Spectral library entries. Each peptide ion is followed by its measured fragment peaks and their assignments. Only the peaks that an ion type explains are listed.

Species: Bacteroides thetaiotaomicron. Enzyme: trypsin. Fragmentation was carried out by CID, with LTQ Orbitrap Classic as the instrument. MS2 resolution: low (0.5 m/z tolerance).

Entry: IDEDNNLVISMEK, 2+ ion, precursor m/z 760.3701
	(1407.73,2.03) (y12 isotope)
	(1406.68,3.25) (y12)
	(1374.53,3.45) (b12 isotope)
	(1373.52,5.36) (b12)
	(1356.58,2.35) (b12-NH3)
	(1292.70,5.51) (y11 isotope)
	(1291.60,6.93) (y11)
	(1245.48,1.74) (b11 isotope)
	(1244.51,2.84) (b11)
	(1163.65,7.35) (y10 isotope)
	(1162.65,12.13) (y10)
	(1114.51,2.15) (b10 isotope)
	(1113.50,3.67) (b10)
	(1096.56,2.85) (b10-NH3)
	(1047.60,10.31) (y9)
	(1027.51,14.05) (b9 isotope)
	(1026.48,27.42) (b9)
	(1010.46,7.48) (b9-NH3 isotope)
	(1009.49,23.08) (b9-NH3)
	(1008.45,5.71) (b9-H2O)
	(934.60,4.24) (y8 isotope)
	(933.55,8.47) (y8)
	(914.37,7.28) (b8 isotope)
	(913.43,13.26) (b8)
	(897.46,7.24) (b8-NH3 isotope)
	(896.45,22.16) (b8-NH3)
	(820.60,2.71) (y7 isotope)
	(819.50,15.04) (y7)
	(815.44,3.60) (b7 isotope)
	(814.42,6.48) (b7)
	(798.36,5.80) (b7-NH3 isotope)
	(797.40,10.49) (b7-NH3)
	(751.42,19.75) (precursor-H2O 2+)
	(707.52,6.73) (y6 isotope)
	(706.43,39.48) (y6)
	(701.33,5.93) (b6)
	(684.32,7.73) (b6-NH3)
	(646.64,16.46) (y11 2+)
	(608.49,9.83) (y5 isotope)
	(607.41,62.99) (y5)
	(495.45,10.36) (y4 isotope)
	(494.34,100.00) (y4)
	(473.25,4.65) (b4)
	(407.27,8.20) (y3)
	(358.20,2.46) (b3)
	(276.28,4.81) (y2)
	(258.26,3.12) (y2-H2O)
Reliability: 99%